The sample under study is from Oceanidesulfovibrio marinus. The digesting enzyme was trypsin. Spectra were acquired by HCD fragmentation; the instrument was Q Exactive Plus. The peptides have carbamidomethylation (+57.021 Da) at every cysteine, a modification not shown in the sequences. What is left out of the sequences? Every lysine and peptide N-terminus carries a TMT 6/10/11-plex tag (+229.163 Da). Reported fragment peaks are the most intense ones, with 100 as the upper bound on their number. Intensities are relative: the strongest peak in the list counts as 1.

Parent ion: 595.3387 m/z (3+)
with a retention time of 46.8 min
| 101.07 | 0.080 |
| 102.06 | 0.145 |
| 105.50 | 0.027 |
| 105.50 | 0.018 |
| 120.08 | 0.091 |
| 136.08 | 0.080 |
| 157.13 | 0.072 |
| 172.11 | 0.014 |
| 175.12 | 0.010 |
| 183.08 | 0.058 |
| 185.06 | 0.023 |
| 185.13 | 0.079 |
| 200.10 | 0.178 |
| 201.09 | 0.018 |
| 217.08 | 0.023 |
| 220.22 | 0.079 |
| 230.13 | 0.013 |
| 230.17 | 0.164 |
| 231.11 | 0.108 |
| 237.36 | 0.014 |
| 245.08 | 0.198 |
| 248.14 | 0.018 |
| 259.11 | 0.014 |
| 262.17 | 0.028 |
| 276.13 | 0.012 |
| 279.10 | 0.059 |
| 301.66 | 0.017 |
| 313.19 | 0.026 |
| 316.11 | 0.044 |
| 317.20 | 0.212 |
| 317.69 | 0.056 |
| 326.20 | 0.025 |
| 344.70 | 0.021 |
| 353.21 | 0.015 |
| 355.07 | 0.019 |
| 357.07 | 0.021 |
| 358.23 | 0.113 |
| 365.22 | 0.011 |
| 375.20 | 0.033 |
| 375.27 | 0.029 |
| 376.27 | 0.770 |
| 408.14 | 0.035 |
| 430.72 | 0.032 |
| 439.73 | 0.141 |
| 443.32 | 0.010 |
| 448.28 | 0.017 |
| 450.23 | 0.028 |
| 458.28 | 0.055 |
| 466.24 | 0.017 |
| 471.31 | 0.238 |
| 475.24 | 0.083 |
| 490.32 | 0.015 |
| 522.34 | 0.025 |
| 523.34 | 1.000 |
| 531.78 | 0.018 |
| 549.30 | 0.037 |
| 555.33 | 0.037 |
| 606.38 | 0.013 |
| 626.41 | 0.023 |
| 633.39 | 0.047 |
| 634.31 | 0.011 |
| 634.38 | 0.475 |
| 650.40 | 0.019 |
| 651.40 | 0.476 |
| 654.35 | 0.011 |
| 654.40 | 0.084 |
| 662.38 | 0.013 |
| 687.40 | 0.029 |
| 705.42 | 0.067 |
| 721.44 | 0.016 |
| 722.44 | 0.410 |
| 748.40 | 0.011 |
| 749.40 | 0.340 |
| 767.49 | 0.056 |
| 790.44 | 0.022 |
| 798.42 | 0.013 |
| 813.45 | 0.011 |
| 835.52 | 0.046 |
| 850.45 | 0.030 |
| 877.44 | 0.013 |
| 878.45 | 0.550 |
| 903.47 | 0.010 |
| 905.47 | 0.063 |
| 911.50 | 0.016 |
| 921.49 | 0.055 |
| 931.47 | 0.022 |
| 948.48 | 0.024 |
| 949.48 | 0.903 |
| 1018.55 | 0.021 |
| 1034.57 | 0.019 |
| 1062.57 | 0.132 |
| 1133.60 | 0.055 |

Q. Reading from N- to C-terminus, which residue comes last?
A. Lysine, symbol K.

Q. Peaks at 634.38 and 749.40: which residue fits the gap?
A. That is a gap of 115.02, so it matches aspartate (D) (residue mass 115.03).

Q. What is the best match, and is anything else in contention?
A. QLYDEALAQFK
Assignment confidence: confident, 99%
Alternatives: none found

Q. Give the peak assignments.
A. 101.07 (immonium Q), 102.06 (immonium E), 120.08 (immonium F), 136.08 (immonium Y), 157.13 (internal AL-CO), 172.11 (internal AQ-CO), 183.08 (internal EA-H2O), 185.13 (internal AL), 200.10 (internal AQ), 201.09 (internal EA), 217.08 (internal DE-CO), 230.17 (whole tag), 245.08 (internal DE), 248.14 (internal QF-CO), 262.17 (y2++), 276.13 (internal QF), 279.10 (internal YD), 313.19 (internal LAQ), 316.11 (internal DEA), 317.69 (y3-NH3++), 326.20 (y3++), 353.21 (y4-NH3++), 358.23 (b1), 376.27 (y1), 408.14 (internal YDE), 443.32 (a2), 471.31 (b2), 523.34 (y2), 606.38 (a3), 633.39 (y3-H2O), 634.38 (b3), 651.40 (y3), 705.42 (y4-NH3), 722.44 (y4), 749.40 (b4), 835.52 (y5), 850.45 (a5), 878.45 (b5), 921.49 (a6), 931.47 (b6-H2O), 949.48 (b6), 1034.57 (a7), 1062.57 (b7), 1133.60 (b8)